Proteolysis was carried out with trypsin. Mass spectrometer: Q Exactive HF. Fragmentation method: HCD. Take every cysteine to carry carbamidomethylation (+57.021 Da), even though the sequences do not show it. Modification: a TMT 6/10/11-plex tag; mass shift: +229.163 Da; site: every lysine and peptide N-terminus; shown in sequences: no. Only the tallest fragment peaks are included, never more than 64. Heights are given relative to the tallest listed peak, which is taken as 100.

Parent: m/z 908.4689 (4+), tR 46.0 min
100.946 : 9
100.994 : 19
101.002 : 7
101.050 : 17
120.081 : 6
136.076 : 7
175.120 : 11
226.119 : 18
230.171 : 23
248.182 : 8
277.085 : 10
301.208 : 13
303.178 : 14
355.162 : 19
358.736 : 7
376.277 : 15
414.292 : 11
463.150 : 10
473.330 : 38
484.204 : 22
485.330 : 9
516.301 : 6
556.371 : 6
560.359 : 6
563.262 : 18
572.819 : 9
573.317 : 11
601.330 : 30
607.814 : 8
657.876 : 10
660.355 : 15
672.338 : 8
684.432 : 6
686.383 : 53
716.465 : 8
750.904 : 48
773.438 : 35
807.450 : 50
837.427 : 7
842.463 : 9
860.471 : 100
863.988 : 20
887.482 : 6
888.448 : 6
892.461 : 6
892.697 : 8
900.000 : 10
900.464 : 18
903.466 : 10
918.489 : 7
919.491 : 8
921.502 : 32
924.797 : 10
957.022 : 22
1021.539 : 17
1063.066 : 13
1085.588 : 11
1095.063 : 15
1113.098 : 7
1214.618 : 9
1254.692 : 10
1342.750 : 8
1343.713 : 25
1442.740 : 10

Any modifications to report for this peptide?
Yes, the peptide bears oxidation on M13.

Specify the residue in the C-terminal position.
Residue: lysine (K).

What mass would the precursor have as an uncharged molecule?
3629.846 Da, i.e. (m/z − 1.00728) × 4.

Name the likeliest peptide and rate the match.
#1 ASQGSLSPQEEVM(ox)EADLLEGLGANQDRPSK, probability 98%

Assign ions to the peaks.
  226.119 internal PQ
  230.171 whole tag
  277.085 internal M(ox)E
  301.208 b1
  355.162 internal PQE
  358.736 y4^2
  376.277 y1
  463.150 internal M(ox)EAD
  484.204 internal PQEE
  516.301 b3
  560.359 y3
  572.819 y8^2
  573.317 b4
  601.330 y9^2
  657.876 y10^2
  660.355 b5
  686.383 y11^2
  716.465 y4
  750.904 y12^2
  773.438 b6
  807.450 y13^2
  842.463 b7-H2O
  860.471 b7
  863.988 y14^2
  892.461 parent-CH4SO^4
  921.502 y15^2
  957.022 y16^2
  1021.539 y17^2
  1063.066 y18-CH4SO^2
  1085.588 b9
  1095.063 y18^2
  1214.618 b10
  1442.740 b12

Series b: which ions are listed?
b1, b3, b4, b5, b6, b7, b9, b10 and b12.

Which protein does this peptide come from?
TP53-binding protein 1 (Tp53bp1, F1M842), residues 1112 to 1141 (other genes whose proteins hold it: 1).